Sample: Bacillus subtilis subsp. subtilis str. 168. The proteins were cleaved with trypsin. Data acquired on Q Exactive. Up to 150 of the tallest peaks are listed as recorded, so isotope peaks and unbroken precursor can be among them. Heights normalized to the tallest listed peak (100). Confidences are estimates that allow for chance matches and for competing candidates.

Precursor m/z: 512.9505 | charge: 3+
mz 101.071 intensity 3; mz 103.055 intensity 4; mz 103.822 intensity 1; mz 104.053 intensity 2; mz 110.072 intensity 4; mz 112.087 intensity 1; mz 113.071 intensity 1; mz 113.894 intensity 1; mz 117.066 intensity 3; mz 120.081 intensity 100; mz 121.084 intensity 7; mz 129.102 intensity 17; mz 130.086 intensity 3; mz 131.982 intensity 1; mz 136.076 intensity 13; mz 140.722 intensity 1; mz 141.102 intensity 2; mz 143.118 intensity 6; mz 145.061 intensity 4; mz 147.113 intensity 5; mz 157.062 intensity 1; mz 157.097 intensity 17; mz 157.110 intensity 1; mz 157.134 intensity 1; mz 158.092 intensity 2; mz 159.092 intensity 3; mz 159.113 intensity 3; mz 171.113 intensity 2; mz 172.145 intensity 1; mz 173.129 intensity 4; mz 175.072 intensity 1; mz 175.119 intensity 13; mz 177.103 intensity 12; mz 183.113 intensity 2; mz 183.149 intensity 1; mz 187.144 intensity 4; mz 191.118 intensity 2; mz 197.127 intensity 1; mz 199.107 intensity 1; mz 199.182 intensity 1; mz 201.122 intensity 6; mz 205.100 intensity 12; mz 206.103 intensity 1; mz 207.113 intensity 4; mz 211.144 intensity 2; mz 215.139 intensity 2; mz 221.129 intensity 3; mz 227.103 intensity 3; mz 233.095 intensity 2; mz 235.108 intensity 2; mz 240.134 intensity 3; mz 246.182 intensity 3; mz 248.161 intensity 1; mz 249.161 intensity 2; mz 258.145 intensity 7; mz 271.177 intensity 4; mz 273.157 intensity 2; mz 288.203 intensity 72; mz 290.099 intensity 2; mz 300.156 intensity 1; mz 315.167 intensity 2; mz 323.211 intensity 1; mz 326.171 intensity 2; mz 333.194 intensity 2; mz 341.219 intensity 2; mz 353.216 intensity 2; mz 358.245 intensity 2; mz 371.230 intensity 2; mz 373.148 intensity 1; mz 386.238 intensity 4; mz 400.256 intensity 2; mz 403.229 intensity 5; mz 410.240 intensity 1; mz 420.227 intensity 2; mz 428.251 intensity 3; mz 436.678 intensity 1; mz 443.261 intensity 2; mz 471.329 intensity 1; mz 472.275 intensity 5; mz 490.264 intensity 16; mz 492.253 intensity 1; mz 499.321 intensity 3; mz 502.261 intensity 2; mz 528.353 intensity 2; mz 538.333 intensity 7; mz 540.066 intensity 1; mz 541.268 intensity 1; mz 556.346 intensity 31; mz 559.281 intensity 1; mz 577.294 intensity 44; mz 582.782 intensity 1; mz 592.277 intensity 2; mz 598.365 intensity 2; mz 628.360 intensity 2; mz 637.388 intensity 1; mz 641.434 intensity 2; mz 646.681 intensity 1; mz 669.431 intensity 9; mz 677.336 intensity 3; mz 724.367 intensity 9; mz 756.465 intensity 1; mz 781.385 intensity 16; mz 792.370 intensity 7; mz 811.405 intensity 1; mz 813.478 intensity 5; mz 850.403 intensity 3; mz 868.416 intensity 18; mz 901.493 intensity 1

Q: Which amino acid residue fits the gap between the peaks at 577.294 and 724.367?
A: For a gap of 147.073, the match is phenylalanine (F), with residue mass 147.068.

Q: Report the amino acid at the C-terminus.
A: Arginine, R.

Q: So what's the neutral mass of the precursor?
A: Neutral mass: 1535.830 Da; formula: (m/z − 1.00728) × 3.

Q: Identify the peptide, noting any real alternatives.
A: KSGLLGISGFSSDLR [confident]

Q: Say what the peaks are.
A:
mz,ion
120.081,imm. F
288.203,y2
577.294,y5
556.346,b6
868.416,y8
781.385,y7
490.264,y4
175.119,y1
724.367,y6
669.431,b7
121.084,imm. F+i
258.145,int SGL
538.333,b6-H2O
143.118,int GL-CO
201.122,int IS
403.229,y3
472.275,b10-NH3^2
813.478,b9
173.129,int IS-CO
145.061,int SG
386.238,b4
207.113,int FS-CO
271.177,y2-NH3
850.403,y8-H2O
499.321,b5
117.066,int SG-CO
240.134,int SGL-H2O
528.353,a6
171.113,int GL
341.219,int GLLG
183.113,int IS-H2O
315.167,int GISG
641.434,a7
235.108,int FS
158.092,y1-NH3
358.245,a4
290.099,int SSD
273.157,b3
371.230,int SGLL
112.087,imm. R-NH3
559.281,y5-H2O
199.107,b2-NH3
756.465,b8
471.329,a5
175.072,int SS
157.062,int SS-H2O
157.110,y1-H2O

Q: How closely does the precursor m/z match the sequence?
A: The mass error is -0.7 ppm, as the calculated m/z is 512.9509.

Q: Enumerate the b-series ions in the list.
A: b3, b4, b5, b6, b7, b8 and b9.

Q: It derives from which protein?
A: Acetate kinase (ackA, P37877), residues 269 to 283.

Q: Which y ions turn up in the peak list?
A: y1, y2, y3, y4, y5, y6, y7 and y8.